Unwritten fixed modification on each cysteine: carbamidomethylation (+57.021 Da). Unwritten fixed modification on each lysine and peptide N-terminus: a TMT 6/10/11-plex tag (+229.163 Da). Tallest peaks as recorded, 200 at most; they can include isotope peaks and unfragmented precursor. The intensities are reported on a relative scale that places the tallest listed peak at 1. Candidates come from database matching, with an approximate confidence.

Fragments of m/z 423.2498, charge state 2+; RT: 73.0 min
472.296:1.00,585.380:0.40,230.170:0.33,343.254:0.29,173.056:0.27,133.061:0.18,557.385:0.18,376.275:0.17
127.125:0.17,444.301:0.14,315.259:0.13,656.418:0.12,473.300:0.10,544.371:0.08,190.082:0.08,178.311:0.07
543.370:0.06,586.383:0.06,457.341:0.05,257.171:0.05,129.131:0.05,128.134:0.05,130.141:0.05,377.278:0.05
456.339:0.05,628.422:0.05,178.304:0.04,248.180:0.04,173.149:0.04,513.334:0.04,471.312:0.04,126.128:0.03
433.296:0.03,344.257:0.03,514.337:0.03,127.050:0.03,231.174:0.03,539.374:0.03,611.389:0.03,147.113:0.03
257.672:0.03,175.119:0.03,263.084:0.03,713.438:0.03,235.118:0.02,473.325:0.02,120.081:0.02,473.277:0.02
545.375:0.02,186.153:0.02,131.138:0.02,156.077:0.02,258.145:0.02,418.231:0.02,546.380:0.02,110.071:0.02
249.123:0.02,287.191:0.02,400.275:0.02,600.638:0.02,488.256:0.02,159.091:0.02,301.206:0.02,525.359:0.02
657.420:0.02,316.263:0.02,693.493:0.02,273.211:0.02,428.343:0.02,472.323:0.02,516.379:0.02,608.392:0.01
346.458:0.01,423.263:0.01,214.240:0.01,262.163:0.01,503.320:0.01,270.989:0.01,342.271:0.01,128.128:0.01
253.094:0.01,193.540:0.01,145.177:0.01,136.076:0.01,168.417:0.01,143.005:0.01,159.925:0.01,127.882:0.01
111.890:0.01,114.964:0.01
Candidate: ILAEGGG
Match probability: 80%
Neutral mass: 844.485 Da
What each peak is: 230.170 [tag ion]; 343.254 [b1]; 133.061 [y2]; 127.125 [reporter]; 315.259 [a1]; 656.418 [b4]; 190.082 [y3]; 129.131 [reporter]; 128.134 [reporter]; 130.141 [reporter]; 456.339 [b2]; 628.422 [a4]; 126.128 [reporter]; 344.257 [b1 isotope]; 231.174 [tag ion isotope]; 713.438 [b5]; 131.138 [reporter]; 657.420 [b4 isotope]; 316.263 [a1 isotope]; 428.343 [a2]; 128.128 [reporter]

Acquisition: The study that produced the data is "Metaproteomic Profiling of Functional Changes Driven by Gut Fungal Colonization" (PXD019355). Taxon: Mus musculus. Gnotobiotic mice were colonized with a bacterial consortium, a fungal consortium, both, or kept germ-free to study how gut fungi change the host proteome. Jejunal tissue was analysed with TMT 6-plex labelling, with several samples mixed in each run. Sample details: material: jejunal tissue. The proteins were cleaved with trypsin. Instrument used: Orbitrap Fusion Lumos. Fragmentation used: HCD.